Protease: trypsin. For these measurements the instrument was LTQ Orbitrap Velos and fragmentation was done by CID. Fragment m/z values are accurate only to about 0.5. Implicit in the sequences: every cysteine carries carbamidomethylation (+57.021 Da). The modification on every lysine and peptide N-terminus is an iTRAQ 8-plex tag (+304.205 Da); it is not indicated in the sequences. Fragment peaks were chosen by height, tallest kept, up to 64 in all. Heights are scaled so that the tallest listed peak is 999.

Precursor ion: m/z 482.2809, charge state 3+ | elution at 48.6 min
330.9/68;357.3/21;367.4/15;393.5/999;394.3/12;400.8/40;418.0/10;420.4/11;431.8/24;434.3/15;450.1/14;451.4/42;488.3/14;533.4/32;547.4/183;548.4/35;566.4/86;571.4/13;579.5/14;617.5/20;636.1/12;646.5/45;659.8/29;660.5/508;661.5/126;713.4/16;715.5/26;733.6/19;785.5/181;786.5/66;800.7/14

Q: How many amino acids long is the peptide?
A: Residue count: 10.

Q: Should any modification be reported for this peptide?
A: No, none.

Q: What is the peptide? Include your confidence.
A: ELIPAEEALR (99%)

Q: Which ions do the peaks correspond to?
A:
y5: 617.5
y7: 785.5
y7(2+): 393.5
b2: 547.4
b3: 660.5
b2 isotope: 548.4
b3 isotope: 661.5
y7 isotope: 786.5

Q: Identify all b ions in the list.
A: b2 and b3.